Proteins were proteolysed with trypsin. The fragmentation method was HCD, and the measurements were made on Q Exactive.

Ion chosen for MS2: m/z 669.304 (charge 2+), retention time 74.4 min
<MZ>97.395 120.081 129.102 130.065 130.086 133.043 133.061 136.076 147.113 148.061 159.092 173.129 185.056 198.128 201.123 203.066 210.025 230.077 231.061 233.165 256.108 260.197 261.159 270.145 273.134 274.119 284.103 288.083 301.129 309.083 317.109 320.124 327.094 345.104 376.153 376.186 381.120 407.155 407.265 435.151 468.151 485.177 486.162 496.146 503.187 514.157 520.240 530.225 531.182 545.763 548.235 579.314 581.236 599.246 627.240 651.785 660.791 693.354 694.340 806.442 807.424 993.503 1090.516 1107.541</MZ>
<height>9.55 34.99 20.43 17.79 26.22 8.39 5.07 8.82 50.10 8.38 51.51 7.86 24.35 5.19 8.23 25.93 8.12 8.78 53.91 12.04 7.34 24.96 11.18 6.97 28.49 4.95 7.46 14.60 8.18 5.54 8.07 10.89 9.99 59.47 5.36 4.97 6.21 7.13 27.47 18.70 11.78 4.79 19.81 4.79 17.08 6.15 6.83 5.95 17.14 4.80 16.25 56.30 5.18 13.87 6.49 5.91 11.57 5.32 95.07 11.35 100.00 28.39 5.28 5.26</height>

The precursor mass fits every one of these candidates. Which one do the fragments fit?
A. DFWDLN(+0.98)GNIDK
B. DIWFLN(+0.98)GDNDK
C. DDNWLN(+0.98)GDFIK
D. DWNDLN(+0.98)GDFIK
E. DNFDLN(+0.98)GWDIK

Selected: C, DDNWLN(+0.98)GDFIK. Totals of matched b and y ions: 1 for A, 3 for B, 11 for C, 7 for D and 3 for E.

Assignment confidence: 99%
Peak assignments:
m/z 807.424: y7
m/z 694.340: y6
m/z 345.104: b3
m/z 579.314: y5
m/z 231.061: b2
m/z 159.092: immonium W
m/z 147.113: y1
m/z 120.081: immonium F
m/z 273.134: NW-CO internal
m/z 993.503: y8
m/z 407.265: y3
m/z 130.086: y1-NH3
m/z 203.066: a2
m/z 260.197: y2
m/z 129.102: y1-H2O
m/z 435.151: N(+0.98)GDF internal
m/z 531.182: b4
m/z 503.187: a4
m/z 288.083: N(+0.98)GD internal
m/z 233.165: FI-CO internal
m/z 660.791: precursor-NH3²⁺
m/z 261.159: FI internal
m/z 320.124: GDF internal
m/z 327.094: b3-H2O
m/z 230.077: DN internal
m/z 301.129: NW internal
m/z 317.109: a3
m/z 627.240: b5-NH3
m/z 514.157: b4-NH3
m/z 1090.516: y9-NH3
m/z 1107.541: y9
m/z 376.186: DFI internal
m/z 545.763: y9-NH3²⁺